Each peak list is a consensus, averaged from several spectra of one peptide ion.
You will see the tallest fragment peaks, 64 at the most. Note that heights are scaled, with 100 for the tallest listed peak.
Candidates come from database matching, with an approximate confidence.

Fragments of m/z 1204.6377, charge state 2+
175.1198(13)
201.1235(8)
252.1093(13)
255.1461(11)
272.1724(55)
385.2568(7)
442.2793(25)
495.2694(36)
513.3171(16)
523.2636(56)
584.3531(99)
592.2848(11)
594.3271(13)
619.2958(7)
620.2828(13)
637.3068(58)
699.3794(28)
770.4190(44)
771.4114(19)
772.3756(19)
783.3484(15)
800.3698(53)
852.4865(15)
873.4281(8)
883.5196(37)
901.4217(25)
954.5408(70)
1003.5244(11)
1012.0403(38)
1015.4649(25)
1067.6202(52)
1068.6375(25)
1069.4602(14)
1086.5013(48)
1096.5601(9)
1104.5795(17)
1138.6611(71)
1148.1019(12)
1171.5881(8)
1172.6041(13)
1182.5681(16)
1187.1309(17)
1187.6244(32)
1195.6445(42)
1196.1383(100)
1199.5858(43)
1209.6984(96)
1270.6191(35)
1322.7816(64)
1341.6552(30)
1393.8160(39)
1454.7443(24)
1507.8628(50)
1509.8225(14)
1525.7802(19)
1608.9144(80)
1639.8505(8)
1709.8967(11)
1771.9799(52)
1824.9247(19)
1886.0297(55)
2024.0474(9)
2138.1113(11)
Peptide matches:
1) ISGQHNYTNALAALALADAAGLPR (0.50)
2) LSGQHNYTNALAALALADAAGLPR (0.50)
Assigned peaks for the first candidate:
1196.1383: p-17^2+
584.3531: y6
1209.6984: y13
1608.9144: y17
1138.6611: y12
954.5408: y10
1322.7816: y14
637.3068: b6
523.2636: b5
1886.0297: y19
272.1724: y2
800.3698: b7
1067.6202: y11
1771.9799: y18
1507.8628: y16
1086.5013: b10
770.4190: y8
1199.5858: b11
1195.6445: p-18^2+
1393.8160: y15
1012.0403: y20^2+
495.2694: a5
1270.6191: b12
1341.6552: b13
699.3794: y7
1015.4649: b9
442.2793: y4
1068.6375: y11 13C
901.4217: b8
1454.7443: b14
1525.7802: b15
772.3756: a7
771.4114: y8 13C
1824.9247: b18
1104.5795: y22^2+
513.3171: y5
1182.5681: b11-17
783.3484: b7-17
1069.4602: b10-17
175.1198: y1
620.2828: b6-17
252.1093: internal HN
1148.1019: y23^2+
255.1461: y2-17
1709.8967: b17
2024.0474: b21
201.1235: b2
873.4281: a8
1171.5881: a11
385.2568: y3
619.2958: b6-18

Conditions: The analysed material came from Escherichia coli. Method used for fragmentation: HCD.